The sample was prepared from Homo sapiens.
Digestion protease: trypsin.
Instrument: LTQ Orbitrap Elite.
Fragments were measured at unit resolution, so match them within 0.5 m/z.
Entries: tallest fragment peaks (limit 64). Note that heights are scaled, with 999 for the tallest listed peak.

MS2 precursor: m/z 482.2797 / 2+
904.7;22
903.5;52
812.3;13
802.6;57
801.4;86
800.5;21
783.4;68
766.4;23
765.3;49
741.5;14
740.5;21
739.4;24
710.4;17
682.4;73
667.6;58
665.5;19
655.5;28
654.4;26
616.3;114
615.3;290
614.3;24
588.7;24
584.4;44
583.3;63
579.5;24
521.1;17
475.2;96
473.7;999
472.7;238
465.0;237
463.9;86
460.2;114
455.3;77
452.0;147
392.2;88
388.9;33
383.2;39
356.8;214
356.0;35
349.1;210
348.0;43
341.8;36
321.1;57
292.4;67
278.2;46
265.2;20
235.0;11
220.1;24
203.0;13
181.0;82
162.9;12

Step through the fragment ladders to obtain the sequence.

The precursor has m/z 482.2797 and charge 2+, which gives a neutral mass of 962.545 Da.

y series, read from the C-terminus, starting from water plus a proton (19.018):
y 181.0: +162.0 = an unassigned stretch
y 615.3: +434.3 = an unassigned stretch
y 801.4: +186.1 = possibly W, or A + D, or E + G, or S + V (order not shown)
Beyond the last y ion, up to the whole peptide (MH+): 162.2 = an unassigned stretch

b series | from N-terminus | start H+ (1.007):
b 220.1: +219.1 = an unassigned stretch
b 349.1: +129.0 = E
b 583.3: +234.2 = an unassigned stretch
b 682.4: +99.1 = V
Mass difference, last b ion to MH+ minus H2O: 263.1 = an unassigned stretch

From b 220.1, y 801.4 and the neutral mass: 56.9 = G
From b 682.4, y 181.0 and the neutral mass: 101.2 = T

So far the sequence reads <162.2>GE<234.2>VT<162.0>, with masses in place of the unread parts.

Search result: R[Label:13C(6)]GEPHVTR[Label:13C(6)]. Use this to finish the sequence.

162.2 = R[Label:13C(6)] (calculated 162.121)
234.2 = PH (calculated 234.112)
162.0 = R[Label:13C(6)] (calculated 162.121)
The whole peptide comes to 962.545 Da, against 962.545 measured.

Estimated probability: 99%
Peak identities: 181.0 (y1+) | 203.0 (b2-NH3+) | 220.1 (b2+) | 265.2 (y2-NH3+) | 321.1 (a3+) | 349.1 (b3+) | 392.2 (b7++ or y7-H2O++) | 473.7 (parent-H2O++) | 583.3 (b5+) | 615.3 (y5+) | 616.3 (y5+ M+1) | 654.4 (a6+) | 682.4 (b6+) | 765.3 (b7-H2O+) | 801.4 (y7+) | 802.6 (y7+ M+1)